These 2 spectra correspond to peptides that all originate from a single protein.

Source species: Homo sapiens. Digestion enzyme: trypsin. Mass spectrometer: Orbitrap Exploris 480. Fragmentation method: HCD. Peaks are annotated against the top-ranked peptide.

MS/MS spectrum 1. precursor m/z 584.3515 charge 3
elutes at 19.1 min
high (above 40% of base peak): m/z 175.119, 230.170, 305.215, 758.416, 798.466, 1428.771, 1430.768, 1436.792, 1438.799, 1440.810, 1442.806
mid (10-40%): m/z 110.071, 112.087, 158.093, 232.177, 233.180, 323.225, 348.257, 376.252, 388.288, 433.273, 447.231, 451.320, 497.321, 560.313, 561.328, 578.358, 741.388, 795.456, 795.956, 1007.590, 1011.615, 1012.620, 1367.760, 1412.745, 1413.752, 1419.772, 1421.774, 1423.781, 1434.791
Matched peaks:
y1 +R	175.119
y4 +SGQ	447.231
y5 +L	560.313
y7 +PT	758.416
b1 +[+304.2071]-Q	433.273
b2 +Q	561.328
b3^2 +K[+304.2071]	497.321
y1-17	158.093
y7-17	741.388
immonium R-17	112.087
tag ion	305.215
Best candidate: [+304.2071]-QQK[+304.2071]PTLSGQR
Confidence: 99%

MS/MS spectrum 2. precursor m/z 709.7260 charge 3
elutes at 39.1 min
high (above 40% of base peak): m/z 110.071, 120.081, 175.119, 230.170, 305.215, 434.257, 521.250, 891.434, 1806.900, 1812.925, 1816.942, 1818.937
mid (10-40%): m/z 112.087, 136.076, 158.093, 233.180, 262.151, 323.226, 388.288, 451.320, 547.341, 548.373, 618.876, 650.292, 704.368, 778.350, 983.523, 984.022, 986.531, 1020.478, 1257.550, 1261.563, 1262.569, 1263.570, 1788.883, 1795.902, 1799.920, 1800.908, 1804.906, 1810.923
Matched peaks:
y1 +R	175.119
y2 +S	262.151
y4 +QM	521.250
y5 +E	650.292
y6 +Q	778.350
y7 +L	891.434
y8 +E	1020.478
b1 +[+304.2071]-E	434.257
b2 +L	547.341
b5^2 +QK[+304.2071]E	618.876
y1-17	158.093
immonium R-17	112.087
tag ion	305.215
Best candidate: [+304.2071]-ELQK[+304.2071]ELQEQMSR
Confidence: 99%

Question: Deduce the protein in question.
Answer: eIF5-mimic protein 2 (BZW1, Q7L1Q6).

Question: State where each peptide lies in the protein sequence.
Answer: QQKPTLSGQR (6-15), ELQKELQEQMSR (256-267).

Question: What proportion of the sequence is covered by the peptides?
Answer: They cover 22 of 419 residues (5%).